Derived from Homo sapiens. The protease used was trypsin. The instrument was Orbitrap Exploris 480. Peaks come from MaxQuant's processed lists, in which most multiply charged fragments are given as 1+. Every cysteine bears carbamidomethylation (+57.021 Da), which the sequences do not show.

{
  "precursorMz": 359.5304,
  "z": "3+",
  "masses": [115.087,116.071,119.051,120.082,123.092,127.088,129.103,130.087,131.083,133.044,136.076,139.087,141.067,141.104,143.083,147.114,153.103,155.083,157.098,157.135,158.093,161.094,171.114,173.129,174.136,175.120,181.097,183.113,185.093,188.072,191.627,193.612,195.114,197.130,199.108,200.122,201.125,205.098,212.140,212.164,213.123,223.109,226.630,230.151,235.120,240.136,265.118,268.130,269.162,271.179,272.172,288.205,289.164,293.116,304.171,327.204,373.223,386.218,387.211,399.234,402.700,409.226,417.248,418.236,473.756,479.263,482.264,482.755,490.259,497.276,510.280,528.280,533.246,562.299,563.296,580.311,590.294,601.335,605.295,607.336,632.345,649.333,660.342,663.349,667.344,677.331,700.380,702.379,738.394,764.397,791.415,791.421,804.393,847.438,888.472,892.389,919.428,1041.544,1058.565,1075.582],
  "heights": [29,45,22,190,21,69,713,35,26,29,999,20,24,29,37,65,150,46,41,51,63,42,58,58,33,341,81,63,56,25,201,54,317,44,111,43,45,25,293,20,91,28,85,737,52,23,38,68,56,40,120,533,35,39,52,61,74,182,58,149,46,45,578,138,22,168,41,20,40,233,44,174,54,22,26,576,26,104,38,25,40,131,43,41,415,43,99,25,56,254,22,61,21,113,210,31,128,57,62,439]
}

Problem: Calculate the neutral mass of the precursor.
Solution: A neutral mass of 1075.569 Da follows from (m/z − 1.00728) × 3.

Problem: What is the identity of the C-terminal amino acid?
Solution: Arginine (R).

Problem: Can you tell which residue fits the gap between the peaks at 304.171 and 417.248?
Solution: Gap of 113.077 observed, consistent with residue mass 113.084 for leucine or isoleucine (L/I).

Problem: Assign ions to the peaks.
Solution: 120.082 -> imm. F, 158.093 -> y1-NH3, 175.120 -> y1, 200.122 -> y3-H2O^2, 271.179 -> y2-NH3, 288.205 -> y2, 304.171 -> b3, 387.211 -> y6^2, 399.234 -> b4-H2O, 417.248 -> b4, 528.280 -> b5-H2O, 632.345 -> a6, 660.342 -> b6

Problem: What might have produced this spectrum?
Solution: VFGLENELR
ID confidence: 0.90

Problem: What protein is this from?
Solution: Coiled-coil domain-containing protein 77 (CCDC77, Q9BR77), residues 478 to 486.

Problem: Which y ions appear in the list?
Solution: y1, y2 and y6.

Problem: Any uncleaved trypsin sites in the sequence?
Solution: No missed cleavages.

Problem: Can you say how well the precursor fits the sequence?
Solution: Taking 359.5293 as the calculated m/z, the error equals +2.9 ppm.